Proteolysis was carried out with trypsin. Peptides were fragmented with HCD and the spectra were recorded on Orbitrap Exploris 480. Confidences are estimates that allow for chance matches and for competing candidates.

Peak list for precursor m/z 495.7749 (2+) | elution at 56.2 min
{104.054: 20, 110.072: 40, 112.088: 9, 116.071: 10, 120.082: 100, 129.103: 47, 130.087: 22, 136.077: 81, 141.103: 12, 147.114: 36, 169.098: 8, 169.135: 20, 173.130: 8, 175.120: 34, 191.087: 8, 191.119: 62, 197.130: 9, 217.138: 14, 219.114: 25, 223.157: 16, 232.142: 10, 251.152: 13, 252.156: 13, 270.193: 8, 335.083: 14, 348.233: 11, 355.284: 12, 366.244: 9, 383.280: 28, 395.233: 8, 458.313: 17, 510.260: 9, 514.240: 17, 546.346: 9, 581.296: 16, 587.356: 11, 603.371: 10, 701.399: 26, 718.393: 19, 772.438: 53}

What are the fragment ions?
F immonium at 120.082 | a2+ at 191.119 | y7+ at 772.438 | y1+ at 175.120 | y6+ at 701.399 | b2+ at 219.114 | y4+ at 458.313 | y5+ at 587.356 | R-NH3 immonium at 112.088 | y2-H2O+ at 270.193

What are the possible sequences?
1) AFANEAVIR, 99%

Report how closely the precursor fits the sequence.
m/z (calc) = 495.7720; error = +5.9 ppm.